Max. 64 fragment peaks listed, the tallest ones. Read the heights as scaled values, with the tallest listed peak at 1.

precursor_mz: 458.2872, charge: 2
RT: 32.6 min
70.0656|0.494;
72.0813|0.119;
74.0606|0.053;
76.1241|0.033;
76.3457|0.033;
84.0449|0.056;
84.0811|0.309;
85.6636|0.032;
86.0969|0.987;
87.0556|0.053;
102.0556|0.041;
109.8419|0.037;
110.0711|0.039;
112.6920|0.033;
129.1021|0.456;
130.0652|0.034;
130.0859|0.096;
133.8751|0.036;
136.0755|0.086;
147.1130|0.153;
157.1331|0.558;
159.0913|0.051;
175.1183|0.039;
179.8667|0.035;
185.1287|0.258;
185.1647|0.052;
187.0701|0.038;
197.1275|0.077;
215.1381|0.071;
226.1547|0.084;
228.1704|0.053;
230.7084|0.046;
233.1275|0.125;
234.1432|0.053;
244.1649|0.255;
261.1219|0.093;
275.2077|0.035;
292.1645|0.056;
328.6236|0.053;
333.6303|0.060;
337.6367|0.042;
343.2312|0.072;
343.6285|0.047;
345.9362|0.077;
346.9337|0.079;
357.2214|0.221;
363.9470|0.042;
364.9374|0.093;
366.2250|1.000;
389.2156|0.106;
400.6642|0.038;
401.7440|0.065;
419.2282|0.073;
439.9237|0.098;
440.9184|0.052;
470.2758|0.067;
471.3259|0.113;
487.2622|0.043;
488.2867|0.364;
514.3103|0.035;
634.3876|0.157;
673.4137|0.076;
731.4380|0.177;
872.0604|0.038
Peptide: LAPYKVPK
Match probability: 0.99
Next best: -
Modifications: none
Calculated monoisotopic mass: 914.5589 Da
Backbone bonds with an ion: 7 of 7
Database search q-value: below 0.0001
Protein match: Long-chain-fatty-acid--CoA ligase (BATR1942_12040, A0ABM5M014)
Position in protein: 521-528
Organism: Bacillus atrophaeus
Observed mass: 914.560 Da
Peak assignments: immonium P at 70.0656 | immonium V at 72.0813 | immonium K-17 at 84.0811 | immonium L/I at 86.0969 | y1-18 at 129.1021 | y1-17 at 130.0859 | immonium Y at 136.0755 | y1 at 147.1130 | a2 at 157.1331 | b2 at 185.1287 | internal-VP at 197.1275 | y2-18 at 226.1547 | internal-KV at 228.1704 | internal-PY-28 at 233.1275 | y2 at 244.1649 | internal-PY at 261.1219 | internal-YK at 292.1645 | y3 at 343.2312 | y6^2+ at 366.2250 | internal-PYK at 389.2156 | y7^2+ at 401.7440 | y4 at 471.3259 | internal-PYKV at 488.2867 | y5 at 634.3876 | y6 at 731.4380

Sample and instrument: The origin of the sample is Bacillus atrophaeus ATCC 9372. Sample conditions: strain: ATCC 9372; material: spores; extract: SDS-PAGE single band, trypsin digest. The sample was digested using trypsin. Analysis was carried out on Q Exactive HF.